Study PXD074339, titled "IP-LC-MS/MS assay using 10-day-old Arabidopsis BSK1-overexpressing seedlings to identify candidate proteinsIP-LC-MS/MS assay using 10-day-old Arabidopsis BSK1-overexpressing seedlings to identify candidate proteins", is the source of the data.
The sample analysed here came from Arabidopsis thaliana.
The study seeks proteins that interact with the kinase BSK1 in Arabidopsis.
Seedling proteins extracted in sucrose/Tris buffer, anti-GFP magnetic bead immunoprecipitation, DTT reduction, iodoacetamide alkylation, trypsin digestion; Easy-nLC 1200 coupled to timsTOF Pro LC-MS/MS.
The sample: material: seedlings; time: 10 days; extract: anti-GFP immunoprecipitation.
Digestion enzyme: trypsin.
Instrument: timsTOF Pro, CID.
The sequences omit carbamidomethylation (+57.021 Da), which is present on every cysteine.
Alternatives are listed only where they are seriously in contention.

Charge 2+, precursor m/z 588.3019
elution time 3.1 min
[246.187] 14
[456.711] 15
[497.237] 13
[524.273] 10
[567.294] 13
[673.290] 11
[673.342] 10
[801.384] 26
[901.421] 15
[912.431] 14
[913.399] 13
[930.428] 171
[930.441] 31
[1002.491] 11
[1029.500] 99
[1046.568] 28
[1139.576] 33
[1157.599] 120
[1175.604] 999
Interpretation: EKEREEEVK - 98%
Chemical formula: C48H82N14O20
Matched intensity: 22%
Bonds covered: 4 of 8
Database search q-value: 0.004
Measured neutral mass: 1174.589 Da
Order not fixed by the main ion series: K2-E6
Assigned peaks:
[246.187] 14 (n/a)
[456.711] 15 (b7-H2O++)
[497.237] 13 (n/a)
[524.273] 10 (n/a)
[567.294] 13 (n/a)
[673.290] 11 (n/a)
[673.342] 10 (n/a)
[801.384] 26 (b6)
[901.421] 15 (y7-NH3)
[912.431] 14 (n/a)
[913.399] 13 (b7-NH3)
[930.428] 171 (b7)
[930.441] 31 (n/a)
[1002.491] 11 (n/a)
[1029.500] 99 (b8)
[1046.568] 28 (y8)
[1139.576] 33 (n/a)
[1157.599] 120 (n/a)
[1175.604] 999 (n/a)